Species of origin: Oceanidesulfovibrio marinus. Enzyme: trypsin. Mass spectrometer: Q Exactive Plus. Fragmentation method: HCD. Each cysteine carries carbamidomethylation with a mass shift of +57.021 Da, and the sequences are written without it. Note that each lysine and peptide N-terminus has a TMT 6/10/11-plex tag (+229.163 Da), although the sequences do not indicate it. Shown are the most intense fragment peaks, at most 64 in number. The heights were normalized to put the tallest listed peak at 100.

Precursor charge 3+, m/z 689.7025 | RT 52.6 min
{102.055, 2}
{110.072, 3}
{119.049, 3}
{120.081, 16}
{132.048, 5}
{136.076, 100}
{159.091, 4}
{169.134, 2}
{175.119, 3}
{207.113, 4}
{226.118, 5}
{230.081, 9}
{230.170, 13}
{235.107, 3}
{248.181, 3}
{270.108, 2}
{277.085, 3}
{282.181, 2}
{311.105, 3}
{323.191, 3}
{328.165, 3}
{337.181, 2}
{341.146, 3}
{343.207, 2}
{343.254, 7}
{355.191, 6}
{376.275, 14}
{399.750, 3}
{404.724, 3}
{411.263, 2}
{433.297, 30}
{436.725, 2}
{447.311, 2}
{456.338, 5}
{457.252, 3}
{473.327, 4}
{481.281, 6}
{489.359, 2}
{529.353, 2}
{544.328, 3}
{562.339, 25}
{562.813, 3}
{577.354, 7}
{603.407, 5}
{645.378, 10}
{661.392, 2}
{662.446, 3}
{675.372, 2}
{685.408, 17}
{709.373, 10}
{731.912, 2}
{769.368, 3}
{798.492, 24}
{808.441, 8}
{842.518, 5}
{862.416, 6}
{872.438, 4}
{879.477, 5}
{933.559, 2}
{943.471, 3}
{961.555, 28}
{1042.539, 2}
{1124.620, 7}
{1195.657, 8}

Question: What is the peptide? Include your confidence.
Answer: LINDLYYAYM[+15.9949]EGK
Conf.: almost certain, 99%

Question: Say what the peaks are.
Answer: 102.055 (E immonium), 136.076 (Y immonium), 207.113 (int. YA-CO), 230.170 (cleaved tag), 235.107 (int. YA), 277.085 (int. M[+15.9949]E), 311.105 (int. YM[+15.9949]), 323.191 (y4-CH4SO^2+), 343.254 (b1), 355.191 (y4^2+), 376.275 (y1), 404.724 (y5-CH4SO^2+), 433.297 (y2), 436.725 (y5^2+), 456.338 (b2), 544.328 (y3-H2O), 562.339 (y3), 645.378 (y4-CH4SO), 685.408 (b4), 709.373 (y4), 798.492 (b5), 808.441 (y5-CH4SO), 872.438 (y5), 879.477 (y6-CH4SO), 933.559 (a6), 943.471 (y6), 961.555 (b6), 1042.539 (y7-CH4SO), 1124.620 (b7), 1195.657 (b8)

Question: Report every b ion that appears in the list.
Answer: b1, b2, b4, b5, b6, b7 and b8.

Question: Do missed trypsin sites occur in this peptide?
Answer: There are none.

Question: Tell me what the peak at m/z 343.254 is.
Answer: m/z 343.254 is due to b1, that is, the first residue (L), charge 1+.

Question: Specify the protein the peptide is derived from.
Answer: Hemerythrin (DQK91_01060, A0A6P1ZL72), residues 27 to 39.